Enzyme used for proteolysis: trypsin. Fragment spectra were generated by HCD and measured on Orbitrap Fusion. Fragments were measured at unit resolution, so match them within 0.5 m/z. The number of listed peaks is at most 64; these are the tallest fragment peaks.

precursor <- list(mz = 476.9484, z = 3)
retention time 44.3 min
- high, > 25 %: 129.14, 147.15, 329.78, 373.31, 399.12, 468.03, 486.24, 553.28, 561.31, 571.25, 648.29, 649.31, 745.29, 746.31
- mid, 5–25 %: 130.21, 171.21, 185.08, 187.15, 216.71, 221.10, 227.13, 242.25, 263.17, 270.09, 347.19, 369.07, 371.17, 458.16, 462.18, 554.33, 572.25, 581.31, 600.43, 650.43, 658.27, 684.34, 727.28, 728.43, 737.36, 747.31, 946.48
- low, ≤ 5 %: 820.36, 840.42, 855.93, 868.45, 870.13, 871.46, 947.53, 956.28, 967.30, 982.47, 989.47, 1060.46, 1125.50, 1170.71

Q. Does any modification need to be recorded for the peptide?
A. No.

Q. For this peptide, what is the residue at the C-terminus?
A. The residue is lysine (K).

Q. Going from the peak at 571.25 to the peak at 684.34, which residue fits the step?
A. It works out to 113.09, which fits leucine or isoleucine (L/I) (residue mass 113.08).

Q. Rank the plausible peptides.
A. IKEVTLPSVDSIK, very strong

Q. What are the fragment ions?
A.
  129.14 y1-H2O
  147.15 y1
  242.25 b2 or y2-H2O
  347.19 y3
  371.17 b3
  373.31 y7++
  462.18 y4
  553.28 b5-H2O
  554.33 b5-H2O 13C
  561.31 y5
  571.25 b5
  648.29 y6
  649.31 y6 13C
  658.27 y12++
  684.34 b6
  745.29 y7
  746.31 y7 13C
  868.45 b8
  1170.71 y11-NH3

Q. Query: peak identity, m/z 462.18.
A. The ion y4 accounts for m/z 462.18: the last 4 residues (DSIK), charge 1+.

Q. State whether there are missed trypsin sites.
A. Total missed: 1 (after K2).

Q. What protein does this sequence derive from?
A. Treacher Collins-Franceschetti syndrome 1 S homeolog isoform X1 (tcof1.S, A0A8J0UYA2), residues 1428 to 1440 (not unique: other genes encoding it, 1).

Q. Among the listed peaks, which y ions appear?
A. y1, y3, y4, y5, y6, y7 and y12.